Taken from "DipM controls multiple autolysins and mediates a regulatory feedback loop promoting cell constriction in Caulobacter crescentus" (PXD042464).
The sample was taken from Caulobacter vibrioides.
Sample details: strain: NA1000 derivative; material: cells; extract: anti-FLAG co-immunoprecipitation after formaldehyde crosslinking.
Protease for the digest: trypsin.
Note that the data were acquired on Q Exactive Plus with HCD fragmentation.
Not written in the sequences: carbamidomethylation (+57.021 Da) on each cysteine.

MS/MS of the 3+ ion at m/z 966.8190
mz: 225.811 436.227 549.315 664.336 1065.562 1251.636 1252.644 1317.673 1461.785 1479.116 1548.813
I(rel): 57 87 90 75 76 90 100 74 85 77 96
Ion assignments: 1065.56 [y11]; 1251.64 [y12]; 1461.79 [y14]; 1548.81 [y15]; 436.23 [b5]; 549.32 [b6]; 664.34 [b7]; 1252.64 [y12 M+1]
Candidate sequences:
1. AGHGLLDMPSDKQSPLWSGSAFIEGGLK (90%)
Modified residues: none | Theoretical neutral mass: 2897.4382 Da | Precursor mass error: -1.0 ppm | Source protein: Peptidase, M16 family (CCNA_02721, A0A0H3CCX1) | Location: 587-614 | Observed mass: 2897.435 Da